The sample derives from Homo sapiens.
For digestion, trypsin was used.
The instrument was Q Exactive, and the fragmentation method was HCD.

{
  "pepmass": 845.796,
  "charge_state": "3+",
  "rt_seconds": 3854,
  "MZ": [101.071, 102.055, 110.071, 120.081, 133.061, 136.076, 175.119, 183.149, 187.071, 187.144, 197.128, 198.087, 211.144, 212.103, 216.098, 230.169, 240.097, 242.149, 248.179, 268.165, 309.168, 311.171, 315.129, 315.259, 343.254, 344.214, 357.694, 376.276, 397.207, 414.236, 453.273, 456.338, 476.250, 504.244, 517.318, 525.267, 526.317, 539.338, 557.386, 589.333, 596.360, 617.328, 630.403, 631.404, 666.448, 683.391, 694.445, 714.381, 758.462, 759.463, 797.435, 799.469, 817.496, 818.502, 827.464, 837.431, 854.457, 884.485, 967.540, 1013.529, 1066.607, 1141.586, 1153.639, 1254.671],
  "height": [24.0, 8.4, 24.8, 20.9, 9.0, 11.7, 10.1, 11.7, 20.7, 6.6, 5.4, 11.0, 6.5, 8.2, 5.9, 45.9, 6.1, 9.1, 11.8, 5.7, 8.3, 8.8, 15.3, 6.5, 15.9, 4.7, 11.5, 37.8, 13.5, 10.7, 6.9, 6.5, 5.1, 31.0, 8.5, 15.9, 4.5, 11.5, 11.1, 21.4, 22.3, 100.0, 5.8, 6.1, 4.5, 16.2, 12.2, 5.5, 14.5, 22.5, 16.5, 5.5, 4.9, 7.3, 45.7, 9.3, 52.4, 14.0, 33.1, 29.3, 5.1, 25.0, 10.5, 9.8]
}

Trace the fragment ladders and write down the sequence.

The precursor has m/z 845.796 and charge 3+, which gives a neutral mass of 2534.366 Da.

We read the y series from the C-terminus, starting from water plus a proton (19.018):
y1 376.276: +357.258 = K(+229.16)
y2 539.338: +163.062 = Y
y3 596.360: +57.022 = G
y4 683.391: +87.031 = S
y5 797.435: +114.044 = N
y6 854.457: +57.022 = G
y7 967.540: +113.083 = L/I
y8 1066.607: +99.067 = V
y9 1153.639: +87.032 = S
What remains between the final y ion and the whole peptide (MH+)? 1381.73 = a gap, left open

With a proton (1.007) as the starting point, the b ladder from the N-terminus reads:
b1 344.214: +343.207 = N with the terminal +229.16
b2 504.244: +160.030 = C(+57.02)
b3 617.328: +113.084 = L/I
b4 714.381: +97.053 = P
b5 827.464: +113.083 = L/I
b6 884.485: +57.021 = G
b7 1013.529: +129.044 = E
b8 1141.586: +128.057 = Q
b9 1254.671: +113.085 = L/I

The complement of y 1153.639 lies 128.07 from b 1254.671: Q

Record: peptide (+229.16)-NC(+57.02)IPIGEQLQSVLGNSGYK(+229.16), matched; mass 2534.357 Da, calculated. Note that the steps do not separate L from I.

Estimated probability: 0.99
Peak identities: 101.071 -> imm(Q), 102.055 -> imm(E), 136.076 -> imm(Y), 183.149 -> int. IP-CO, 187.071 -> int. GE, 198.087 -> int. QS-H2O, 211.144 -> int. IP, 216.098 -> int. QS, 230.169 -> intact tag, 242.149 -> int. QL, 268.165 -> int. PIG, 315.129 -> int. GEQ, 344.214 -> b1, 376.276 -> y1, 397.207 -> int. PIGE, 476.250 -> a2, 504.244 -> b2, 525.267 -> int. PIGEQ, 539.338 -> y2, 589.333 -> a3, 596.360 -> y3, 617.328 -> b3, 683.391 -> y4, 714.381 -> b4, 797.435 -> y5, 799.469 -> a5, 827.464 -> b5, 837.431 -> y6-NH3, 854.457 -> y6, 884.485 -> b6, 967.540 -> y7, 1013.529 -> b7, 1066.607 -> y8, 1141.586 -> b8, 1153.639 -> y9, 1254.671 -> b9